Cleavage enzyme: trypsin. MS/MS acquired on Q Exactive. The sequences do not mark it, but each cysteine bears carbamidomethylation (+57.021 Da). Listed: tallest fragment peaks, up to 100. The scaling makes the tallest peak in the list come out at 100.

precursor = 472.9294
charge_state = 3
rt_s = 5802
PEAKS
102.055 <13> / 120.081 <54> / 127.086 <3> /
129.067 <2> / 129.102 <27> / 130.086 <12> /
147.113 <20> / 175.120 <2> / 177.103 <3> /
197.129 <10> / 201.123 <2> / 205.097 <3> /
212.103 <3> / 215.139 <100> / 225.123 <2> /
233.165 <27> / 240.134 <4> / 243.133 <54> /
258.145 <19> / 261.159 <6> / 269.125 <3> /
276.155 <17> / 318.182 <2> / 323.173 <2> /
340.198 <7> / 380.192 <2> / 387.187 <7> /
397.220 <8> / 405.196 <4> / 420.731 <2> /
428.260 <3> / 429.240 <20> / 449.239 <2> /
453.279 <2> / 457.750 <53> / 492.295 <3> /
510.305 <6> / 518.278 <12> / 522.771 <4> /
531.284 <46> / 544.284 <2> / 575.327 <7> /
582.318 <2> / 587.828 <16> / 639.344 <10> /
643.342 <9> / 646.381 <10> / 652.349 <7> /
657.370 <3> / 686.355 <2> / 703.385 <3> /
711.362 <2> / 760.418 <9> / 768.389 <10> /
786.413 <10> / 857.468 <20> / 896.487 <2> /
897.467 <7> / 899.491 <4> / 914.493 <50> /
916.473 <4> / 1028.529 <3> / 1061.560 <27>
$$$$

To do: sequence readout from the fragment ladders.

The neutral mass of the precursor (m/z 472.9294, 3+) is 1415.766 Da.

Beginning at water plus a proton (19.018), read the y ions from the C-terminus:
y1 147.113: +128.095 = K
y2 276.155: +129.042 = E
y3 405.196: +129.041 = E
y4 518.278: +113.082 = L/I
y5 646.381: +128.103 = K
y6 760.418: +114.037 = N
y7 857.468: +97.050 = P
y8 914.493: +57.025 = G
y9 1061.560: +147.067 = F
From the last y ion up to MH+: 355.21 = an unassigned stretch

b ladder, starting at 1.007 for a proton, read from the N-terminus:
b2 243.133: +242.126 = maybe E + L/I, or K + N; order not shown
b(n) 657.370: +414.237 = an unassigned stretch
b(n) 899.491: +242.121 = maybe E + L/I, or K + N, or N + Q; order not shown

b 243.133 plus y 1061.560 differs from the neutral mass plus two protons by 113.09 = L/I

These singly charged ions give only part of the sequence: [gap 242.126]LFGPNKLEEK. Each L may be isoleucine.

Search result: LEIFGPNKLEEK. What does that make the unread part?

Gap 242.126 -> LE (242.127)
Whole peptide: calculated 1415.766 Da, measured 1415.766.

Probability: 99%
Peak assignments: [(147.113, "y1"), (276.155, "y2"), (405.196, "y3"), (518.278, "y4"), (646.381, "y5"), (760.418, "y6"), (857.468, "y7"), (429.240, "y7(2+)"), (914.493, "y8"), (457.750, "y8(2+)"), (1061.560, "y9"), (531.284, "y9(2+)"), (587.828, "y10(2+)"), (652.349, "y11(2+)"), (243.133, "b2"), (657.370, "b6"), (899.491, "b8"), (129.102, "y1-H2O"), (130.086, "y1-NH3"), (258.145, "y2-H2O"), (387.187, "y3-H2O"), (420.731, "y7-NH3(2+)"), (896.487, "y8-H2O"), (897.467, "y8-NH3"), (449.239, "y8-NH3(2+)"), (522.771, "y9-NH3(2+)"), (643.342, "y11-H2O(2+)"), (225.123, "b2-H2O"), (639.344, "b6-H2O"), (215.139, "a2"), (177.103, "FG-CO internal"), (205.097, "FG internal"), (212.103, "PN internal"), (233.165, "IF-CO internal"), (261.159, "IF internal"), (269.125, "GPN internal"), (318.182, "IFG internal"), (340.198, "PNK internal"), (397.220, "GPNK internal"), (453.279, "PNKL internal"), (711.362, "PNKLEE internal"), (102.055, "immonium E"), (120.081, "immonium F")]